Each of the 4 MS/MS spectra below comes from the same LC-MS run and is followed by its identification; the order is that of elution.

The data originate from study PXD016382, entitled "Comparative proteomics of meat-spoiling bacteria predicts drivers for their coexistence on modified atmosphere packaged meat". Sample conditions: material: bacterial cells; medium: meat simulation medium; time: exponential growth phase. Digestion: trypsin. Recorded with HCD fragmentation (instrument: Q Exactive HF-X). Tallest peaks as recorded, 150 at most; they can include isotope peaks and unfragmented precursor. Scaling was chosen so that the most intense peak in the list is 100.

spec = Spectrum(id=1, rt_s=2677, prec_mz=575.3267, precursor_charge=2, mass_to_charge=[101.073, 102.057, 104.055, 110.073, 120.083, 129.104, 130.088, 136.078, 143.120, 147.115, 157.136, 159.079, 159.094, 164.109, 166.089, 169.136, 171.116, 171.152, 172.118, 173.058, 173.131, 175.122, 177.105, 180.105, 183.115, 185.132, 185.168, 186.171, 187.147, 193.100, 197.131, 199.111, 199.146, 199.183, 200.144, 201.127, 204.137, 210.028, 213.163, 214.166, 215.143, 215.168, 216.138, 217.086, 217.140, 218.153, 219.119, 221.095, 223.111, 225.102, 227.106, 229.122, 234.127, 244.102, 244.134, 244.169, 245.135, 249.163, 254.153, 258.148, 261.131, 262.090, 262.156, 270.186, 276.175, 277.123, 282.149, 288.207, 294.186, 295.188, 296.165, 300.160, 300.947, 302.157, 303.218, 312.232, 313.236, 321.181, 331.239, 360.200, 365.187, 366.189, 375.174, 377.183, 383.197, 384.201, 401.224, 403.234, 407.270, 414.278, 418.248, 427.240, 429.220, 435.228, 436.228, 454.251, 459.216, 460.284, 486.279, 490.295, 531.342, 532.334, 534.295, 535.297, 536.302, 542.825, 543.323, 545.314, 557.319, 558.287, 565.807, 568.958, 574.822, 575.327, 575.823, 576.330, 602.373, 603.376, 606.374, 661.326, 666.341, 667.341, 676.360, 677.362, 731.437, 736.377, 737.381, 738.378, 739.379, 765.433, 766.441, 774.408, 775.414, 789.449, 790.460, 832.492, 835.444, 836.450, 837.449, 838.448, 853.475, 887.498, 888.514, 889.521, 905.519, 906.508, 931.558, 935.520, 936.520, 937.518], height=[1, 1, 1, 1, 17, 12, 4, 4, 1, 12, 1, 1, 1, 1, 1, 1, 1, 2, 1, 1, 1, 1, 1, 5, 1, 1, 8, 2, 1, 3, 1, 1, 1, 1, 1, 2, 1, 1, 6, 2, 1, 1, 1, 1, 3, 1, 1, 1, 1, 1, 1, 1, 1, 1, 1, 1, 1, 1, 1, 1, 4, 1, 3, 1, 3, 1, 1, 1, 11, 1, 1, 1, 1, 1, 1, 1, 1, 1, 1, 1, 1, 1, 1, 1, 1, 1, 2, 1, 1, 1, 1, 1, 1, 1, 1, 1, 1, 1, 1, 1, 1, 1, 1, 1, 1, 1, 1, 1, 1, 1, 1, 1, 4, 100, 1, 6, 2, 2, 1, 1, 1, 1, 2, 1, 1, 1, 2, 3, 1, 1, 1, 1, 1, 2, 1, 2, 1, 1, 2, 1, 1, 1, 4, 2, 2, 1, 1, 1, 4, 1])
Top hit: LM(ox)VISEELAK selected as M+1
ID confidence: near certain, 99%
Source protein: Nucleoside diphosphate kinase (ndk, A0A2X0RLA0)
Fragment matches:
ion	m/z
Imm-E	102.06
Imm-M	104.06
y1-H2O	129.10
y1-NH3	130.09
y1	147.12
b2-CH4SO	197.13
y2-H2O	200.14
y2-NH3	201.13
y2	218.15
b2	261.13
y3	331.24
b3	360.20
y4	460.28
precursor-CH4SO^2+	542.83
precursor-CH4SO^2+ iso1	543.32
precursor^2+	574.82
precursor^2+ iso1	575.33
y6	676.36
y6 iso1	677.36
y7	789.45
y7 iso1	790.46
y8	888.51
y8 iso1	889.52

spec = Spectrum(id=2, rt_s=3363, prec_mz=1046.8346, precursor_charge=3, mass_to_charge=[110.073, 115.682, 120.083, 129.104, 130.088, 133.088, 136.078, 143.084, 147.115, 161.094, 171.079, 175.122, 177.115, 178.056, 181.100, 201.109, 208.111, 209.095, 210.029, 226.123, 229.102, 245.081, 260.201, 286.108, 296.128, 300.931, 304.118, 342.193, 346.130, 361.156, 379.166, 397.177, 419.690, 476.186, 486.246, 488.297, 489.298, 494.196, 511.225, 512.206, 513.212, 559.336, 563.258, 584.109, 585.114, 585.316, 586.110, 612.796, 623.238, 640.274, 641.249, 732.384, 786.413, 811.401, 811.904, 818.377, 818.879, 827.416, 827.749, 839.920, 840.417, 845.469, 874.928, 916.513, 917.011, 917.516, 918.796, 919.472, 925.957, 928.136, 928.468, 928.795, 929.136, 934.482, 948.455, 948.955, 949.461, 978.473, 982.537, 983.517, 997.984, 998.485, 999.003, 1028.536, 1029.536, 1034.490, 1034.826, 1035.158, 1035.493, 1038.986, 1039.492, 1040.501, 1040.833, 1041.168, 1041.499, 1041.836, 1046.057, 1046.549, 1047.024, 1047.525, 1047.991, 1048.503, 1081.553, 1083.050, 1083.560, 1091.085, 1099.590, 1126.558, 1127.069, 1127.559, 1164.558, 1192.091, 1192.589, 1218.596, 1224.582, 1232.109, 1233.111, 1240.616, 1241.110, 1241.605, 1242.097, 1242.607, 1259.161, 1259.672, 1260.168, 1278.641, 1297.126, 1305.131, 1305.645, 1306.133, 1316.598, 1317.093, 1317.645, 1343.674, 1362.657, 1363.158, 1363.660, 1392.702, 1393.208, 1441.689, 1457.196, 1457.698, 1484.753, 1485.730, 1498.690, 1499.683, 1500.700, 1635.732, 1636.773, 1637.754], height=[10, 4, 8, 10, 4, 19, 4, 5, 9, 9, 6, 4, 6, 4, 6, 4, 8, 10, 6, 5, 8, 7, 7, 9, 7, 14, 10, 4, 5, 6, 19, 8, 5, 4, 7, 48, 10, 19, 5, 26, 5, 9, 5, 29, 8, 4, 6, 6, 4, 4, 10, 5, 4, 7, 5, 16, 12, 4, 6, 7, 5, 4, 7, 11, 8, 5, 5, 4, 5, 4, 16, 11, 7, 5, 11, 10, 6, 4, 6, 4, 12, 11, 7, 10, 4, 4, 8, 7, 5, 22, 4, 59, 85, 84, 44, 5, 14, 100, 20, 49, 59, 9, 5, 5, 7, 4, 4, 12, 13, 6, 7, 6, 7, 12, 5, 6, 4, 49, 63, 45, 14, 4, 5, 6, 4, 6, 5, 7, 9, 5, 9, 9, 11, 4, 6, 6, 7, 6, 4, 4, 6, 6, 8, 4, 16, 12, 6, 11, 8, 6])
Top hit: QPSTDEPMSAVVFIHGYNGSENSMAPMIK selected as M+1
ID confidence: near certain, 99%
Fragment matches:
ion	m/z
Imm-H	110.07
Imm-F	120.08
y1-H2O	129.10
y1-NH3	130.09
Imm-Y	136.08
y1	147.12
b2-H2O	208.11
b2-NH3	209.10
b2	226.12
y2	260.20
internal-STD-H2O	286.11
b3-NH3	296.13
internal-STD	304.12
internal-PMI	342.19
internal-TDE	346.13
b4-NH3	397.18
internal-PMSAV	486.25
y4	488.30
y4 iso1	489.30
b5-H2O	511.23
b5-NH3	512.21
b5-NH3 iso1	513.21
y5	559.34
internal-PMSAVV	585.32
b6-H2O	640.27
b6-NH3	641.25
b15-H2O^2+	811.40
b15-H2O^2+ iso1	811.90
y15^2+	818.38
y15^2+ iso1	818.88
b16-H2O^2+	839.92
b16-H2O^2+ iso1	840.42
y16^2+	874.93
y17^2+	948.46
y17^2+ iso1	948.96
y17^2+ iso2	949.46
b18-H2O^2+	978.47
y18^2+	997.98
y18^2+ iso1	998.49
precursor-H2O^3+	1040.50
precursor-H2O^3+ iso1	1040.83
precursor-H2O^3+ iso2	1041.17
precursor-H2O^3+ iso3	1041.50
y20^2+	1083.05
y20^2+ iso1	1083.56
y21^2+	1126.56
y21^2+ iso1	1127.07
y11	1164.56
y22^2+	1192.09
y22^2+ iso1	1192.59
y23-NH3^2+	1232.11
y23^2+	1240.62
y23^2+ iso1	1241.11
y23^2+ iso2	1241.61
y23^2+ iso3	1242.10
y24^2+	1305.13
b25-H2O^2+	1316.60
b25-H2O^2+ iso1	1317.09
y25^2+	1362.66
y25^2+ iso1	1363.16
y25^2+ iso2	1363.66
y13	1441.69
b14-H2O	1484.75
b14-NH3	1485.73
y14	1498.69
y14 iso1	1499.68
y15	1635.73

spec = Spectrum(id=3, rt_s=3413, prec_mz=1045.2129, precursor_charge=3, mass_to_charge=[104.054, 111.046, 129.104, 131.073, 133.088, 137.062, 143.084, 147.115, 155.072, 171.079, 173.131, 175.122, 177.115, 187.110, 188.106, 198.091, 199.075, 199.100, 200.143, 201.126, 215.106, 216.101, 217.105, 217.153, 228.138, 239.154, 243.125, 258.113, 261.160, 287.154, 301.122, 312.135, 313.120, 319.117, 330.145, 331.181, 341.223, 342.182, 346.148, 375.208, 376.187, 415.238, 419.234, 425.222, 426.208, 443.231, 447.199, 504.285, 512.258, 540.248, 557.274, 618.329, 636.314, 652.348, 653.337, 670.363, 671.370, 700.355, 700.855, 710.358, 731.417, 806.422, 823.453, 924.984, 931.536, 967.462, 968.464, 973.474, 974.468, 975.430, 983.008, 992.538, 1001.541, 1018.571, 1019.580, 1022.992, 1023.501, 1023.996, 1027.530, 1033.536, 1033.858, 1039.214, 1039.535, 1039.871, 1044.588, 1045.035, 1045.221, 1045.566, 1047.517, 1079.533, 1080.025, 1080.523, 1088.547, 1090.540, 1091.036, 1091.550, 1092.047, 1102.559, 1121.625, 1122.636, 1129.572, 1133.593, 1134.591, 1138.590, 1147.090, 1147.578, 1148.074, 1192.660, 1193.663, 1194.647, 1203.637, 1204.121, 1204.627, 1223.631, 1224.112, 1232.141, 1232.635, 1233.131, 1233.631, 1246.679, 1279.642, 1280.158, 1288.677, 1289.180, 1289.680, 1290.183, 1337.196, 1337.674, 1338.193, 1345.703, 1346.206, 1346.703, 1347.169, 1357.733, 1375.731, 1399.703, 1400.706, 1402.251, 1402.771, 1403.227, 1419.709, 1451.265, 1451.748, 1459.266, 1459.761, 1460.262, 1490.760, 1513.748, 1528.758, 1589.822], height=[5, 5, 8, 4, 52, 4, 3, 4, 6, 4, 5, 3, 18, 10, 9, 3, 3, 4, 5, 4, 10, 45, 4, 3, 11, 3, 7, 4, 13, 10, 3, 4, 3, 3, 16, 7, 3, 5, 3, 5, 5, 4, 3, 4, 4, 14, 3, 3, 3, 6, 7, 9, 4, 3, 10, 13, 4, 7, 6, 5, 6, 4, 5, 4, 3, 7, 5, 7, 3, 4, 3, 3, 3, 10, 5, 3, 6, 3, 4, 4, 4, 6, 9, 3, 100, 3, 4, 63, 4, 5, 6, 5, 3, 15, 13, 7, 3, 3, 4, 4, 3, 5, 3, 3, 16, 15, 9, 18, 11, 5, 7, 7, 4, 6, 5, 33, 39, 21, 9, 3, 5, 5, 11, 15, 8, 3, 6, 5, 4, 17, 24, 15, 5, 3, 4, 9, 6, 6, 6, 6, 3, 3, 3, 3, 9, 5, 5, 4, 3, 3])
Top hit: NTNLNLGLLSEDMKVDELDSSIINKDNK selected as M+1
ID confidence: near certain, 99%
Source protein: Uncharacterized protein (CNY62_02905, A0A291BW23)
Fragment matches:
ion	m/z
Imm-M	104.05
y1-H2O	129.10
y1	147.12
internal-LS-CO	173.13
internal-VD-CO	187.11
a2	188.11
b2-H2O	198.09
b2-NH3	199.08
internal-NL-CO	200.14
internal-LS	201.13
internal-VD	215.11
b2	216.10
b2 iso1	217.11
internal-NL	228.14
y2	261.16
b3-H2O	312.14
b3-NH3	313.12
b3	330.15
internal-LNL	341.22
internal-NLN	342.18
y3	376.19
a4	415.24
b4-H2O	425.22
b4-NH3	426.21
b4	443.23
y4	504.29
b5-NH3	540.25
b5	557.27
y5	618.33
b6-H2O	652.35
b6-NH3	653.34
b6	670.36
b6 iso1	671.37
b7-NH3	710.36
y6	731.42
b8-NH3	823.45
y16^2+	924.98
y8	931.54
y9-NH3	1001.54
y9	1018.57
y9 iso1	1019.58
precursor-NH3^3+	1039.21
y19^2+	1090.54
y19^2+ iso1	1091.04
y10	1133.59
y10 iso1	1134.59
y20^2+	1147.09
y21^2+	1203.64
y22-NH3^2+	1223.63
y22^2+	1232.14
y22^2+ iso1	1232.64
y22^2+ iso2	1233.13
y22^2+ iso3	1233.63
y11	1246.68
y23^2+	1288.68
y23^2+ iso1	1289.18
y23^2+ iso2	1289.68
y23^2+ iso3	1290.18
y24-NH3^2+	1337.20
y24^2+	1345.70
y24^2+ iso1	1346.21
y24^2+ iso2	1346.70
y12	1375.73
y25^2+	1402.25
y26^2+	1459.27
y26^2+ iso1	1459.76
y26^2+ iso2	1460.26
y13	1490.76
y14	1589.82

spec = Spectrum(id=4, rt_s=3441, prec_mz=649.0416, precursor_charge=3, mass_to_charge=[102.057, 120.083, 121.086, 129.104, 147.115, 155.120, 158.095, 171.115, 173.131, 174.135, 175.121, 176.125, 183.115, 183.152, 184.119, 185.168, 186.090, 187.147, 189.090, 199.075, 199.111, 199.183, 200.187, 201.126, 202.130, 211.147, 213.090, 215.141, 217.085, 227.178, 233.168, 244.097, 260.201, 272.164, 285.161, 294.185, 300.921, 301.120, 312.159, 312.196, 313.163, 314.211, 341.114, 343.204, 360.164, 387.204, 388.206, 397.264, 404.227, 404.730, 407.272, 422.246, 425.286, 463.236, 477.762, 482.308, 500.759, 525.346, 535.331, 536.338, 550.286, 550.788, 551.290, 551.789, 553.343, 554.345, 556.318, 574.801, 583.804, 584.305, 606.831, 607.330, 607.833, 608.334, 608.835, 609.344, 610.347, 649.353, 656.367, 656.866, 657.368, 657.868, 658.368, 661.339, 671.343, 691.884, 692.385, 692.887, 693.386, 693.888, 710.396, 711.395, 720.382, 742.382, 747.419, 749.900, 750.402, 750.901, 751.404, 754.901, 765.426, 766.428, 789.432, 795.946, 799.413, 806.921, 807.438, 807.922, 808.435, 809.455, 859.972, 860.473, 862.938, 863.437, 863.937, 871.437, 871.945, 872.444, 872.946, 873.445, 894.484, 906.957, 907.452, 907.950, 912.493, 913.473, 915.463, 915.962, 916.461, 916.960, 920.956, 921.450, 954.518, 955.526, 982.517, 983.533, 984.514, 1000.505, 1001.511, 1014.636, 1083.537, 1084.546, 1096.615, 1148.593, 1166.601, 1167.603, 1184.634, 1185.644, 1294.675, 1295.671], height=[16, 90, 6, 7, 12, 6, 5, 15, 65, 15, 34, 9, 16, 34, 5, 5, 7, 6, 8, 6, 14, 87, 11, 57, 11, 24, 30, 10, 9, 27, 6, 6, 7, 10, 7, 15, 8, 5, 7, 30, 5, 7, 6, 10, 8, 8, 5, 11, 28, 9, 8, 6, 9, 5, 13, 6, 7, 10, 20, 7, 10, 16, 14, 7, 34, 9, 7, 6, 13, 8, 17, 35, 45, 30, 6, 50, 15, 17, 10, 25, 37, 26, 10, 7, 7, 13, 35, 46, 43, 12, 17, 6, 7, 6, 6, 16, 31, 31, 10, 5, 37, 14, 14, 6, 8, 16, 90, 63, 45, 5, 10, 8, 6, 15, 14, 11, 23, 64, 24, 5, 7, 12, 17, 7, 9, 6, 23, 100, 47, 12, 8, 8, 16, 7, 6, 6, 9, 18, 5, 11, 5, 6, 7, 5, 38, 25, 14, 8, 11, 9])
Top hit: IIPLTLGAPDFPTPDHIK
ID confidence: very likely, 90%
Fragment matches:
ion	m/z
Imm-F	120.08
Imm-F iso1	121.09
y1-H2O	129.10
y1	147.12
a2	199.18
a2 iso1	200.19
b2	227.18
y2	260.20
internal-TLG	272.16
internal-PLT-H2O	294.19
internal-PLT	312.20
internal-TLGA	343.20
internal-PDF	360.16
y3	397.26
y7^2+	404.23
y7^2+ iso1	404.73
internal-PDHI	463.24
y8^2+	477.76
internal-PLTLG	482.31
internal-PLTLGA	553.34
internal-PLTLGA iso1	554.35
y10-H2O^2+	574.80
y10^2+	583.80
y10^2+ iso1	584.31
y5	609.34
y5 iso1	610.35
internal-PTPDHI	661.34
y6-H2O	692.39
y6	710.40
y6 iso1	711.40
y14^2+	754.90
y7-H2O	789.43
y16^2+	859.97
y16^2+ iso1	860.47
y8	954.52
y8 iso1	955.53
y10-H2O	1148.59
y10	1166.60
y10 iso1	1167.60